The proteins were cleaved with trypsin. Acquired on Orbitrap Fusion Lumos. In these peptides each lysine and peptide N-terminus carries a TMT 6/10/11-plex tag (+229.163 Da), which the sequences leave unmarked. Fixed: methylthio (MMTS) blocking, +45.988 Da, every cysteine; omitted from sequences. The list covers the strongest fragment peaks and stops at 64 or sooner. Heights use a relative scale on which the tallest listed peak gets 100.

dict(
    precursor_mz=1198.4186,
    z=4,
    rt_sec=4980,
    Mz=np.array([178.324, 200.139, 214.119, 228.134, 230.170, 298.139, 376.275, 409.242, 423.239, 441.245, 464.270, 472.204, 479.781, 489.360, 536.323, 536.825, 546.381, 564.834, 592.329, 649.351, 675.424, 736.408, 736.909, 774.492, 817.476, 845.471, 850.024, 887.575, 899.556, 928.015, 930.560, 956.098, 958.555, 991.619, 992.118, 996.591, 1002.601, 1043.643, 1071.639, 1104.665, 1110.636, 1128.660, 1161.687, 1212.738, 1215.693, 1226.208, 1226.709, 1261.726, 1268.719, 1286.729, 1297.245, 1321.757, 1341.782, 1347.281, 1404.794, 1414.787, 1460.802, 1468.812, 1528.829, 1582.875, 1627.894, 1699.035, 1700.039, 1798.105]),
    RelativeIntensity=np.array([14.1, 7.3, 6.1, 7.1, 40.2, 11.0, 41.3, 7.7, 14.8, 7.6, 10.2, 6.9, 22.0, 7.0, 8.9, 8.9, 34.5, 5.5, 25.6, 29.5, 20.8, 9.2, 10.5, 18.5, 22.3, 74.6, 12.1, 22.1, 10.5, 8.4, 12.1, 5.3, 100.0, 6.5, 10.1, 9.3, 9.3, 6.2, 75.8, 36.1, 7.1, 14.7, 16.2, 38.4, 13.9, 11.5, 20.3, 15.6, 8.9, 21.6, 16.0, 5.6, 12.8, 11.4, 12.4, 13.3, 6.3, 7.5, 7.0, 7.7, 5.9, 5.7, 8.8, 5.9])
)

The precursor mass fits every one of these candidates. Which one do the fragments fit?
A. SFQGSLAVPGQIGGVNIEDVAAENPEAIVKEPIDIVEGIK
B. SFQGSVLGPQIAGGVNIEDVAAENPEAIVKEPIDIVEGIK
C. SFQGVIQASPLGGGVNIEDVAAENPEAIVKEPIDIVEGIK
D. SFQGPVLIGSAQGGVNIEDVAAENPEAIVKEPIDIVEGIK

Option D. Ion matches (b and y): 27 for A, 27 for B, 27 for C and 33 for D.

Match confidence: confident, 99%
Fragment ions:
ion	m/z
internal NI-CO	200.139
internal VN	214.119
internal NI	228.134
cleaved tag	230.170
internal PEA	298.139
y1	376.275
b2	464.270
internal NIED	472.204
y2	489.360
y3	546.381
b3	592.329
b4	649.351
y4	675.424
y5	774.492
a6	817.476
b6	845.471
y11²⁺	850.024
y6	887.575
y12²⁺	899.556
a7	930.560
y13²⁺	956.098
b7	958.555
y14²⁺	991.619
y14²⁺+i	992.118
y7	1002.601
a8	1043.643
b8	1071.639
y16²⁺	1104.665
b9	1128.660
y17²⁺	1161.687
y9	1212.738
b10	1215.693
y18²⁺	1226.208
y18²⁺+i	1226.709
y19²⁺	1261.726
b11-H2O	1268.719
b11	1286.729
y20²⁺	1297.245
y10	1341.782
b12	1414.787
y23²⁺	1468.812
b14	1528.829
b15	1627.894
y11	1699.035
y11+i	1700.039
y12	1798.105